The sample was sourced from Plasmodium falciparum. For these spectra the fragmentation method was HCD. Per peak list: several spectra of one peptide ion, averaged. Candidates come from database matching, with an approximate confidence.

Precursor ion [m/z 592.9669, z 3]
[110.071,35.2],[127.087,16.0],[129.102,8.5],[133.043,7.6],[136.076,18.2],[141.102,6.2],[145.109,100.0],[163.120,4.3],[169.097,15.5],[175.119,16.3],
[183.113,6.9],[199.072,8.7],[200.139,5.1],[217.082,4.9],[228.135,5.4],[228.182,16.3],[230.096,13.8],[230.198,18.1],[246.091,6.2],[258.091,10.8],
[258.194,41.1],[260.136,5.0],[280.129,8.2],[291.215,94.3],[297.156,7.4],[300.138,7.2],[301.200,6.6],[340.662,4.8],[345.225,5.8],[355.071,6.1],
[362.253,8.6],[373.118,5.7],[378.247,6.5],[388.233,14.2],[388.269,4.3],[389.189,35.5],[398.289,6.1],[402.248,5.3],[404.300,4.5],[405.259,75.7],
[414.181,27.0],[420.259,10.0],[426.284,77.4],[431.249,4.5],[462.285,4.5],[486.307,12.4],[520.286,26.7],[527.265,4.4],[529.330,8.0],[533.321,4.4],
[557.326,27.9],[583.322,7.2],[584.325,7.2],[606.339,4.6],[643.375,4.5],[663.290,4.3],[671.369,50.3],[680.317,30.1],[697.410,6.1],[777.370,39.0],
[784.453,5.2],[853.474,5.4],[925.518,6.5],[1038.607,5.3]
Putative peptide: (+144.10)-LPAMNLSEPC(+57.02)DNK(+144.10) - almost certain, 99%
Modified residues: an iTRAQ 4-plex tag on the N-terminus, carbamidomethylation on C10 and an iTRAQ 4-plex tag on K13; Elemental formula: C69[13C]6H125N19[15N]2O24S2; Share of listed intensity explained: 75%; Backbone bonds with an ion: 10 of 12; Organism: Plasmodium falciparum; Stretches of unproven order: P2-A3, S7-E8
Ions assigned: 291.215: y1+, 405.259: y2+, 520.286: y3+, 680.317: y4+, 340.662: y4++, 777.370: y5+, 389.189: y5++, 258.194: b1+, 426.284: b3+, 557.326: b4+, 671.369: b5+, 784.453: b6+, 388.233: y2-NH3+, 663.290: y4-NH3+, 853.474: b7-H2O+, 230.198: a1+, 398.289: a3+, 529.330: a4+, 643.375: a5+, 141.102: int. PA-CO, 169.097: int. PA, 199.072: int. SE-H2O, 200.139: int. NL-CO, 217.082: int. SE, 228.135: int. NL, 230.096: int. PC(+57.02)-CO, 246.091: int. MN, 258.091: int. PC(+57.02), 300.138: int. PAM, 373.118: int. PC(+57.02)D, 414.181: int. PAMN, 527.265: int. PAMNL, 133.043: imm C(cam), 145.109: whole tag